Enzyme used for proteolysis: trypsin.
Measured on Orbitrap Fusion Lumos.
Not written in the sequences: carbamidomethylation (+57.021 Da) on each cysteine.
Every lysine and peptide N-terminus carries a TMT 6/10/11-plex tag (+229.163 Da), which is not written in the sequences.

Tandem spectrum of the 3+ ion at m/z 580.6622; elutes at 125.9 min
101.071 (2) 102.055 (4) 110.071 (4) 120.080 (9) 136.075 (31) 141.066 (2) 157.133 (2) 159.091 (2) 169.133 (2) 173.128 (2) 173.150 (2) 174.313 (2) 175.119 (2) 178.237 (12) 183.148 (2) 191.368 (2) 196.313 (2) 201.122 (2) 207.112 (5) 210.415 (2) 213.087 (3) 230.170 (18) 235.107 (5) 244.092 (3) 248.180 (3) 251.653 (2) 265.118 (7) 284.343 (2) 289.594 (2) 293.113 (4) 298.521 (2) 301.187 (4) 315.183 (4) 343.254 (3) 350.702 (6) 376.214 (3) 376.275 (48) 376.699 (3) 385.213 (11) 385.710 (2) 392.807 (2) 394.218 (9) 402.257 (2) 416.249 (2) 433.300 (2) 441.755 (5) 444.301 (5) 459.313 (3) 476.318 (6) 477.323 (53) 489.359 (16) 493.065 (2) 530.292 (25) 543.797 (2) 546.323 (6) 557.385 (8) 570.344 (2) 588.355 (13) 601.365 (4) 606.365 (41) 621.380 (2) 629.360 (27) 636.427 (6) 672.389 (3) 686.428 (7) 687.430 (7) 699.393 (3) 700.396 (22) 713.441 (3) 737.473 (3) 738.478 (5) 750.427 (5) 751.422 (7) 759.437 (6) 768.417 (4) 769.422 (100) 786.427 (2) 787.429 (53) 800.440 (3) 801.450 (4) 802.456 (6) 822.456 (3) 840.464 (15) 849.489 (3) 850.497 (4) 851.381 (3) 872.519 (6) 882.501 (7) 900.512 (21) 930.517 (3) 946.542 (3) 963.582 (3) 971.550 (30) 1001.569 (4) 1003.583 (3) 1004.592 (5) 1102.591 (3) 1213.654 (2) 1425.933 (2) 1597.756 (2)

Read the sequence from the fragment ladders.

The neutral mass is 1738.965 Da for the 3+ precursor at m/z 580.6622.

Series: y; read from: C-terminus; start: water plus a proton (19.018):
y1 376.275: +357.257 = K(+229.16)
y2 477.323: +101.048 = T
y3 606.365: +129.042 = E
y4 769.422: +163.057 = Y
y5 840.464: +71.042 = A
Step from the last y ion to MH+: 899.51 = a gap, not read here

Stepping through the b ions from the N-terminus, beginning from a proton (1.007):
b1 416.249: +415.242 = W with the terminal +229.16
b2 530.292: +114.043 = N
b3 629.360: +99.068 = V
b4 700.396: +71.036 = A
b5 787.429: +87.033 = S
b6 900.512: +113.083 = L/I
b7 971.550: +71.038 = A

Matched to WNVASLAYETK, 1738.966 Da calc. The steps do not tell L from I, so the letters chosen there are not shown by the ladders.

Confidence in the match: 99%
Identified fragments: 376.275: y1 | 477.323: y2 | 606.365: y3 | 769.422: y4 | 385.213: y4++ | 840.464: y5 | 416.249: b1 | 530.292: b2 | 629.360: b3 | 700.396: b4 | 787.429: b5 | 900.512: b6 | 971.550: b7 | 459.313: y2-H2O | 588.355: y3-H2O | 751.422: y4-H2O | 376.214: y4-H2O++ | 822.456: y5-H2O | 882.501: b6-H2O | 601.365: a3 | 759.437: a5 | 872.519: a6 | 173.128: internal-SL-CO | 201.122: internal-SL | 207.112: internal-AY-CO | 235.107: internal-AY | 265.118: internal-YE-CO | 293.113: internal-YE | 102.055: Imm-E | 136.075: Imm-Y | 159.091: Imm-W | 230.170: whole tag